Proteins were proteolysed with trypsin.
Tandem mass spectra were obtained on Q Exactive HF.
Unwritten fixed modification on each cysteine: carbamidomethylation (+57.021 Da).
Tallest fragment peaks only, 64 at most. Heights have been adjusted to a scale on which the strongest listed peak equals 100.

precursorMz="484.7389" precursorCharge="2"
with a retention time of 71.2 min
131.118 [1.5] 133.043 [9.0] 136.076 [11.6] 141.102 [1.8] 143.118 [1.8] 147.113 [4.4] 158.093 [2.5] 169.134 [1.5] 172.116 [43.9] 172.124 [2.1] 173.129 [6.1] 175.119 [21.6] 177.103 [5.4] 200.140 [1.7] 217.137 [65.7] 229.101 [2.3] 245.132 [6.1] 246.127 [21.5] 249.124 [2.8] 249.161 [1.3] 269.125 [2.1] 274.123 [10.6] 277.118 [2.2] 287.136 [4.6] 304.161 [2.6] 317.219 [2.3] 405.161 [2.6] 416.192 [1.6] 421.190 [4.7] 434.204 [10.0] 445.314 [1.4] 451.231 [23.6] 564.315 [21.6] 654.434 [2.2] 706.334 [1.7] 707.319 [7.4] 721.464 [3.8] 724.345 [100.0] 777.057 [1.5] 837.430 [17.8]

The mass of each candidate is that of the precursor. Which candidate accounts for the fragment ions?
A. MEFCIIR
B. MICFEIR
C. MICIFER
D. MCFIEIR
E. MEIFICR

Candidate C. Matched b and y ion counts: 2 for A, 6 for B, 8 for C, 2 for D and 2 for E.

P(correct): 99%
Peaks accounted for: imm C(cam) = 133.04, y_1-17 = 158.09, y_1 = 175.12, a_2 = 217.14, b_2 = 245.13, int. IC-28 = 246.13, int. FE-28 = 249.12, int. IC = 274.12, int. FE = 277.12, y_2-17 = 287.14, y_2 = 304.16, b_3 = 405.16, int. CIF = 421.19, y_3-17 = 434.20, y_3 = 451.23, y_4 = 564.32, y_5-18 = 706.33, y_5-17 = 707.32, y_5 = 724.35, y_6 = 837.43